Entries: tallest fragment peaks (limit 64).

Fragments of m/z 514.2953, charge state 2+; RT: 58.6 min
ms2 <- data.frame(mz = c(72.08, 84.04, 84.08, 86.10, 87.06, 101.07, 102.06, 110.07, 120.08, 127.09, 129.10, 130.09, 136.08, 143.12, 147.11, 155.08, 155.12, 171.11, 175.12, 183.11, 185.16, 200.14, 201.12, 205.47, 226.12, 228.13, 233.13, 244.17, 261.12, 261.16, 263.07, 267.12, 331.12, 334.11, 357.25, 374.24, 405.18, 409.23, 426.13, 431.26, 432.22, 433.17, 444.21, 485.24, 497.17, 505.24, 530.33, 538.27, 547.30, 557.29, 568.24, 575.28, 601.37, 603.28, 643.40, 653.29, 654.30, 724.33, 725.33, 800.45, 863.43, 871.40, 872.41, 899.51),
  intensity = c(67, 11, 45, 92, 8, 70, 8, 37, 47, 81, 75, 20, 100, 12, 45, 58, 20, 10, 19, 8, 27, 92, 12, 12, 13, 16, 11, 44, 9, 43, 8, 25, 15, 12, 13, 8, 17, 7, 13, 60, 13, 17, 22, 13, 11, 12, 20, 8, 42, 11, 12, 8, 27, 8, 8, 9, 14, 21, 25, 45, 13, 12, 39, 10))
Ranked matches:
1) (cam)-AVDSQILPK, 60%
Interpreted peaks: 200.14 a2, 86.10 immonium L/I, 129.10 y1-H2O, 101.07 a1, 72.08 immonium V, 147.11 y1, 800.45 y7, 84.08 immonium K-NH3, 244.17 y2, 444.21 internal DSQI, 130.09 y1-NH3, 228.13 b2, 331.12 internal DSQ, 357.25 y3, 84.04 immonium Q-NH3

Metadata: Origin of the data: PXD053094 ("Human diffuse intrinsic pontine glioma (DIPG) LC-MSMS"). The sample under study is from Homo sapiens. Whole-cell lysates of DIPG cells immunoprecipitated with anti-Flag affinity gel, eluates run on SDS-PAGE, Coomassie-stained bands excised, in-gel digested and analysed by LC-MS/MS on a Q Exactive HF; database search against human UniProt at 1% FDR. Conditions of this sample: material: anti-Flag immunoprecipitate from whole-cell lysate; extract: Flag affinity pull-down, SDS-PAGE gel bands. Protein cleavage by trypsin. Setup: Q Exactive HF, HCD.